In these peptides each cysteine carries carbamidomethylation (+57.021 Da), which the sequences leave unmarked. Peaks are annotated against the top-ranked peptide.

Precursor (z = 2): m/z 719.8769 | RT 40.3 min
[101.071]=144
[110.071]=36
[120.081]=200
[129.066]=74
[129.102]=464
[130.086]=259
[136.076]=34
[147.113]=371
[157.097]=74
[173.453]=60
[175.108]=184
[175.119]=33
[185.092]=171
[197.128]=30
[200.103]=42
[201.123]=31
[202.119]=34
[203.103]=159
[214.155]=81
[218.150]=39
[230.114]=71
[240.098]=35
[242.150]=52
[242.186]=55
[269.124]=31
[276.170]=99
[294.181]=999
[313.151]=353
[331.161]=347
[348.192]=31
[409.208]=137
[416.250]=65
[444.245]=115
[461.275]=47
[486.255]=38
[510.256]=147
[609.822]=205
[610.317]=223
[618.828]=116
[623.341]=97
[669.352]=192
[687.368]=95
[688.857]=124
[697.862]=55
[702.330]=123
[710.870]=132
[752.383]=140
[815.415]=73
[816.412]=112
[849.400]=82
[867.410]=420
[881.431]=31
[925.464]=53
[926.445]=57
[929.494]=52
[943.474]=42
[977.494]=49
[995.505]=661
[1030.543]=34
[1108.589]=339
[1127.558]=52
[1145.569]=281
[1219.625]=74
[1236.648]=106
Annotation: 147.113 y1 +K; 294.181 y2 +F; 409.208 y3 +D; 510.256 y4 +T; 623.341 y5 +L; 752.383 y6 +E; 867.410 y7 +D; 995.505 y8 +K; 1108.589 y9 +I; 1236.648 y10 +Q; 618.828 y10(2+); 669.352 y11(2+) +T; 203.103 b2 +TT; 331.161 b3 +Q; 444.245 b4 +I; 687.368 b6 +KD; 816.412 b7 +E; 929.494 b8 +L; 1030.543 b9 +T; 1145.569 b10 +D; 129.102 y1-H2O; 130.086 y1-NH3; 276.170 y2-H2O; 849.400 y7-H2O; 977.494 y8-H2O; 1219.625 y10-NH3; 609.822 y10-H2O(2+); 610.317 y10-NH3(2+); 185.092 b2-H2O; 313.151 b3-H2O; 1127.558 b10-H2O; 175.108 a2; 416.250 a4; 710.870 p-H2O(2+); 202.119 int(TQ-CO); 214.155 int(QI-CO); 230.114 int(TQ); 242.150 int(QI); 242.186 int(IK); 486.255 int(IKDE); 101.071 imm. Q; 120.081 imm. F
First choice: TTQIKDELTDFK
Chance of being right: 0.99
Close rivals: none
Modifications: none
Elemental formula: C63H103N15O23
Calculated mass: 1437.7351 Da
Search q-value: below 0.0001
Precursor neutral mass: 1437.739 Da
Order taken from the database: none

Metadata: Species in the dataset: Sulfurospirillum multivorans and Sulfurospirillum cavolei NBRC 109482. Proteomics of Sulfurospirillum multivorans and Sulfurospirillum cavolei to study fermentative hydrogen production. Cells were grown on pyruvate alone (fermentation) or pyruvate with fumarate as electron acceptor (respiration), and their proteomes were compared to identify the hydrogenase and enzymes involved in fermentation. Conditions of this sample: material: cells; extract: crude extract, short SDS gel cleanup. Digestion of the proteins employed trypsin. Instrument: Orbitrap Fusion; fragmentation: HCD.